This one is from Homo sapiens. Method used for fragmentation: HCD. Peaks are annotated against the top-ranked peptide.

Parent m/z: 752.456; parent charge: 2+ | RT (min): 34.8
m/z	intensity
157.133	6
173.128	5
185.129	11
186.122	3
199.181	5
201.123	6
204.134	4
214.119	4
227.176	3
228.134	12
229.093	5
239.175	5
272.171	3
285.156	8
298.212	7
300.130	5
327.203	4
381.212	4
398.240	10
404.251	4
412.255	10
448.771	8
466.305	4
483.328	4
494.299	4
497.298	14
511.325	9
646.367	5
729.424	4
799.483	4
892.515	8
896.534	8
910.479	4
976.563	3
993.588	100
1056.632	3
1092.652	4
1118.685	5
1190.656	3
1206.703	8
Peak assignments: 272.171 [y2 +PR]; 799.483 [y7]; 896.534 [y8 +P]; 448.771 [y8^2+]; 993.588 [y9 +P]; 497.298 [y9^2+]; 1092.652 [y10 +V]; 1206.703 [y11 +N]; 185.129 [b2 +AL]; 298.212 [b3 +I]; 412.255 [b4 +N]; 511.325 [b5 +V]; 976.563 [y9-NH3]; 494.299 [b5-NH3]; 157.133 [a2]; 483.328 [a5]; 186.122 [int. NV-CO]; 199.181 [int. LI-CO]; 214.119 [int. NV]; 227.176 [int. LI]; 228.134 [int. IN]; 327.203 [int. INV]
Peptide matches:
1. ALINVPPPFLGLPR [secure, 99%]
Modifications: none
Chemical formula: C73H118N18O16
Calculated mass: 1502.8973 Da
Matched intensity: 72%
Source protein: Valine--tRNA ligase (VARS1, P26640)
Protein's organism: Homo sapiens
Measured neutral mass: 1502.897 Da
Order not fixed by the main ion series: A1-L2, P8-L12, P13-R14